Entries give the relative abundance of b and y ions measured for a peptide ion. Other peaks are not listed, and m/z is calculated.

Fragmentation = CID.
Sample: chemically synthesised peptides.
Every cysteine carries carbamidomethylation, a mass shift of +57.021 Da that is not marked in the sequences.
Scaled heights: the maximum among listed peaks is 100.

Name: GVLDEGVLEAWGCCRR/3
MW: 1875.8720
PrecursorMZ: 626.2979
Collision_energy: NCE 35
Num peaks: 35
175.119 1 y1
246.129 1 y3++
270.181 2 b3
326.144 1 y4++
331.220 1 y2
354.655 1 y5++
385.208 2 b4
447.695 2 y6++
483.213 1 y7++
491.251 1 y3
514.251 5 b5
547.735 4 y8++
571.272 1 b6
604.277 12 y9++
651.281 1 y4
653.811 2 y10++
670.341 2 b7
682.322 21 y11++
708.303 1 y5
746.843 16 y12++
783.425 1 b8
804.356 49 y13++
851.887 1 b15++
860.898 100 y14++
910.433 1 y15++
912.467 1 b9
965.419 1 y7
983.504 1 b10
1094.462 1 y8
1169.584 1 b11
1226.605 1 b12
1306.614 1 y10
1363.636 1 y11
1386.636 1 b13
1546.667 1 b14

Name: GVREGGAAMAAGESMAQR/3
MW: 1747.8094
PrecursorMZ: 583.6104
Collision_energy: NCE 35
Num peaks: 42
175.119 6 y1
250.135 1 b5++
253.131 1 y4++
303.178 21 y2
313.198 4 b3
314.164 5 b7++
361.169 5 y6++
374.215 35 y3
415.203 10 b9++
425.198 9 y8++
450.721 46 b10++
460.716 8 y9++
486.240 100 b11++
499.262 16 b5
505.255 36 y4
514.751 41 b12++
526.237 22 y10++
556.284 20 b6
561.755 34 y11++
579.272 2 b13++
592.287 29 y5
597.274 7 y12++
622.788 29 b14++
625.784 68 y13++
627.321 12 b7
654.295 10 y14++
688.308 46 b15++
698.358 7 b8
721.330 20 y6
723.827 26 b16++
778.351 65 y7
787.856 47 b17++
796.867 10 y16++
829.398 5 b9
846.401 2 y17++
849.388 16 y8
900.436 8 b10
920.425 7 y9
971.473 4 b11
1028.494 1 b12
1051.466 1 y10
1122.503 1 y11

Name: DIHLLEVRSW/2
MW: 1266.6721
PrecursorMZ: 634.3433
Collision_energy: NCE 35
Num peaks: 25
205.097 1 y1
229.118 1 b2
292.129 4 y2
296.676 1 b5++
338.674 1 y5++
366.177 45 b3
395.216 1 y6++
410.732 1 b7++
448.230 15 y3
451.758 6 y7++
479.261 35 b4
488.782 13 b8++
520.288 100 y8++
532.298 14 b9++
547.299 34 y4
576.830 31 y9++
592.345 20 b5
676.341 45 y5
721.388 18 b6
789.425 83 y6
820.456 8 b7
902.509 53 y7
976.557 7 b8
1039.568 4 y8
1063.589 2 b9

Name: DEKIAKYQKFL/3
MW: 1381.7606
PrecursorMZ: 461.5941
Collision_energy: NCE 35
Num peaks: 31
132.102 1 y1
187.090 1 b3++
204.136 1 y3++
243.632 1 b4++
245.077 13 b2
268.166 1 y4++
279.150 10 b5++
279.170 10 y2
343.198 2 b6++
349.697 23 y5++
373.172 4 b3
407.265 8 y3
413.745 8 y6++
424.729 7 b7++
449.263 41 y7++
486.256 10 b4
505.805 45 y8++
535.324 7 y4
552.806 18 b9++
557.293 9 b5
569.853 100 y9++
626.340 36 b10++
634.374 4 y10++
685.388 8 b6
698.387 11 y5
826.482 1 y6
848.451 1 b7
897.519 2 y7
976.510 1 b8
1010.603 1 y8
1104.605 1 b9

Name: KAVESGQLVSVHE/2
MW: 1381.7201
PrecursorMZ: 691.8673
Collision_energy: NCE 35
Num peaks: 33
200.139 1 b2
285.119 55 y2
299.208 5 b3
342.190 1 y6++
350.685 1 b7++
384.188 7 y3
406.219 1 y7++
407.227 1 b8++
428.250 8 b4
456.761 1 b9++
471.220 58 y4
478.246 1 y9++
500.277 2 b10++
515.282 6 b5
549.811 1 b11++
570.288 21 y5
572.304 4 b6
592.301 1 y11++
618.341 77 b12++
627.820 27 y12++
683.372 49 y6
700.362 5 b7
811.431 3 y7
813.446 20 b8
868.452 25 y8
912.515 71 b9
955.484 45 y9
999.547 17 b10
1084.527 26 y10
1098.615 100 b11
1183.595 26 y11
1235.674 1 b12
1254.632 27 y12

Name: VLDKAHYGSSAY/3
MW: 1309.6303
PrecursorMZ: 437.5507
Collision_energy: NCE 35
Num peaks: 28
182.081 44 y1
213.160 5 b2
253.118 1 y2
264.163 1 b5++
328.187 1 b3
332.692 1 b6++
340.150 1 y3
392.667 1 y7++
414.224 1 b7++
427.182 1 y4
428.185 1 y8++
442.735 1 b8++
456.282 1 b4
484.204 1 y5
486.251 1 b9++
492.233 1 y9++
527.319 1 b5
529.767 5 b10++
549.746 2 y10++
565.285 100 b11++
606.288 1 y11++
647.267 1 y6
664.378 1 b6
784.326 1 y7
827.441 1 b7
855.363 1 y8
884.462 1 b8
1058.526 1 b10

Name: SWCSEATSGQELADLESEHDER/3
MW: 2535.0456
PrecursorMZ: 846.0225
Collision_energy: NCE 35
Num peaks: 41
274.119 7 b2
304.162 2 y2
343.149 1 y5++
386.665 1 y6++
434.149 7 b3
521.181 2 b4
556.247 1 y4
565.241 2 y9++
600.760 2 y10++
650.224 4 b5
657.302 2 y11++
685.290 2 y5
721.261 4 b6
721.823 4 y12++
772.322 6 y6
785.853 2 y13++
814.363 34 y14++
822.309 4 b7
857.879 27 y15++
901.365 1 y7
908.403 33 y16++
909.341 20 b8
943.922 68 y17++
966.362 2 b9
1008.443 22 y18++
1014.449 2 y8
1051.959 81 y19++
1059.439 1 b19++
1094.421 1 b10
1116.953 2 b20++
1129.476 1 y9
1131.974 100 y20++
1181.474 1 b21++
1200.513 1 y10
1223.463 1 b11
1313.597 1 y11
1336.547 1 b12
1407.584 1 b13
1522.611 1 b14
1714.751 1 y15
1815.799 1 y16

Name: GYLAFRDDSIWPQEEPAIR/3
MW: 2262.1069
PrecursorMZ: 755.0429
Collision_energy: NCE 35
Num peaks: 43
221.092 1 b2
228.650 1 y4++
288.203 1 y2
334.176 1 b3
359.240 1 y3
405.213 1 b4
412.208 1 b7++
456.293 17 y4
470.248 96 y8++
513.238 2 b9++
552.282 2 b5
563.288 100 y9++
569.780 7 b10++
585.336 9 y5
619.830 2 y10++
662.820 59 b11++
663.346 59 y11++
708.383 2 b6
711.346 11 b12++
714.378 19 y6
720.859 2 y12++
775.375 5 b13++
778.373 1 y13++
823.410 1 b7
839.897 11 b14++
842.437 9 y7
856.424 2 y14++
904.418 14 b15++
929.958 7 y15++
938.437 3 b8
939.489 89 y8
952.944 1 b16++
965.476 8 y16++
988.463 1 b17++
1022.018 1 y17++
1025.469 4 b9
1125.569 9 y9
1138.553 52 b10
1238.653 1 y10
1324.632 52 b11
1325.685 35 y11
1678.786 1 b14
1807.829 1 b15

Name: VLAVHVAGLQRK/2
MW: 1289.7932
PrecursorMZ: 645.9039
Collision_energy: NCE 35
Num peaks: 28
213.160 14 b2
284.197 26 b3
303.214 7 y2
310.200 1 b6++
374.229 1 b8++
383.265 6 b4
386.245 1 y7++
431.272 12 y3
454.775 58 y8++
504.309 35 y9++
520.324 44 b5
539.828 69 y10++
544.357 23 y4
572.851 24 b11++
596.370 12 y11++
601.378 52 y5
619.393 63 b6
672.415 100 y6
690.430 28 b7
747.451 6 b8
771.484 66 y7
860.535 11 b9
908.542 84 y8
988.594 7 b10
1007.611 8 y9
1078.648 11 y10
1144.695 3 b11
1191.732 1 y11

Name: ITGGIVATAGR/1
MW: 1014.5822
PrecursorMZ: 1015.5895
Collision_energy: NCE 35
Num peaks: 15
303.178 17 y3
329.182 21 b4
404.225 29 y4
442.266 36 b5
475.262 35 y5
541.334 25 b6
574.331 18 y6
612.372 39 b7
687.415 25 y7
713.419 21 b8
744.436 35 y8
784.456 47 b9
801.458 100 y9
841.478 29 b10
902.505 20 y10

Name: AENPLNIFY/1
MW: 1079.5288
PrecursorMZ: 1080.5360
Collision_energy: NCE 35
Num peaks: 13
315.130 1 b3
329.150 1 y2
412.183 1 b4
442.234 1 y3
525.267 4 b5
556.277 1 y4
639.310 11 b6
669.361 1 y5
752.394 86 b7
766.413 28 y6
880.456 8 y7
899.462 100 b8
1009.499 1 y8